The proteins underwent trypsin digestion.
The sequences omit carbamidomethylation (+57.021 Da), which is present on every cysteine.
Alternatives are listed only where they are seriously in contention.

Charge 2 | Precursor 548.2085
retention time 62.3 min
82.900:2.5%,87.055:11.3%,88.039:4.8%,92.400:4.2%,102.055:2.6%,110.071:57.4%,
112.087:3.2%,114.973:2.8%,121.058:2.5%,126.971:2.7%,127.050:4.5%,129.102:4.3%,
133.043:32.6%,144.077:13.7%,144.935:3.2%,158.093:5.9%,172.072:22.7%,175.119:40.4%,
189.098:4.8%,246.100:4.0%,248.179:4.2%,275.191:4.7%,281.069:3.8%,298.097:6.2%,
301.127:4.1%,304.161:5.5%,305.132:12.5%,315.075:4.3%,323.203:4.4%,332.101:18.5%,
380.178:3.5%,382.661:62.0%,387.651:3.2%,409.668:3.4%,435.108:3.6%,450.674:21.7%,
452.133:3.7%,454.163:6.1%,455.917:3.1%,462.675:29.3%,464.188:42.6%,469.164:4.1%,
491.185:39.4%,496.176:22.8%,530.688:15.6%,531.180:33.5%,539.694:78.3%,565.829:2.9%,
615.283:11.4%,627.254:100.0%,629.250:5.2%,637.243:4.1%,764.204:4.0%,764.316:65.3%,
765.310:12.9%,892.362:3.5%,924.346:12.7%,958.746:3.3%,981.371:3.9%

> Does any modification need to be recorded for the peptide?
No, none to report.

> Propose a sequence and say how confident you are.
NGCHYCER (99%)

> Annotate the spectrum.
a1 87.055
Imm-E 102.055
Imm-H 110.071
Imm-R-NH3 112.087
Imm-C(cam) 133.043
a2 144.077
y1-NH3 158.093
b2 172.072
y1 175.119
internal-CH 298.097
internal-HY 301.127
y2 304.161
b3-NH3 315.075
b3 332.101
y5^2 382.661
b4-NH3 452.133
y6-NH3^2 454.163
y6^2 462.675
y3 464.188
b4 469.164
y7^2 491.185
p-NH3^2 539.694
y4 627.254
y5 764.316
y6 924.346
y7 981.371

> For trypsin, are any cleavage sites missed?
No missed sites.

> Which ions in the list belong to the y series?
y1, y2, y3, y4, y5, y6 and y7.